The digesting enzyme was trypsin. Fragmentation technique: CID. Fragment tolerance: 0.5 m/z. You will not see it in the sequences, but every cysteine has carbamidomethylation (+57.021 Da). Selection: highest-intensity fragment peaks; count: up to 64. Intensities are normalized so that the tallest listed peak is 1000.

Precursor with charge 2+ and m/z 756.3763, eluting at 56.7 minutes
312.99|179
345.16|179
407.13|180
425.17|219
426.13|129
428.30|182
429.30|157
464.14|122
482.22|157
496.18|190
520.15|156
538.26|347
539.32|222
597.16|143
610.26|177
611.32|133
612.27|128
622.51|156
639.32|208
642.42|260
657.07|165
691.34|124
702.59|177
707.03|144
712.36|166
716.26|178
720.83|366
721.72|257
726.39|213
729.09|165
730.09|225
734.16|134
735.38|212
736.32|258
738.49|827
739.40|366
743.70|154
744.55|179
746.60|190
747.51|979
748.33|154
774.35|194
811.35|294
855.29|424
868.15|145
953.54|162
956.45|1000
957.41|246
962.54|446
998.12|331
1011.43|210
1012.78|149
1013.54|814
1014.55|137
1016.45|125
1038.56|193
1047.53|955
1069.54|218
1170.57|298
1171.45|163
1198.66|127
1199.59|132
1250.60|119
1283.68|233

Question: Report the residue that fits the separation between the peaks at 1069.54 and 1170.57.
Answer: Measured gap 101.03 versus residue mass 101.05: a match to threonine (T).

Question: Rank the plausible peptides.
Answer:
* EVITLTEETFSDK (very high, 99%)

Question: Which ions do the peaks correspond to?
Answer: 425.17 b4-H2O | 428.30 y7^2 | 496.18 y4 | 538.26 b5-H2O | 639.32 b6-H2O | 642.42 y11^2 | 726.39 y6 | 747.51 parent-H2O^2 | 855.29 y7 | 956.45 y8 | 957.41 y8 M+1 | 1016.45 b9 | 1069.54 y9 | 1170.57 y10 | 1171.45 y10 M+1 | 1250.60 b11 | 1283.68 y11

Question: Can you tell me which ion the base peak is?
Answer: Peak m/z 956.45 -> y8: the last 8 residues (TEETFSDK), charge 1+.

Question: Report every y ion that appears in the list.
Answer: y4, y6, y7, y8, y9, y10 and y11.

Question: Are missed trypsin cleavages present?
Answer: There are none.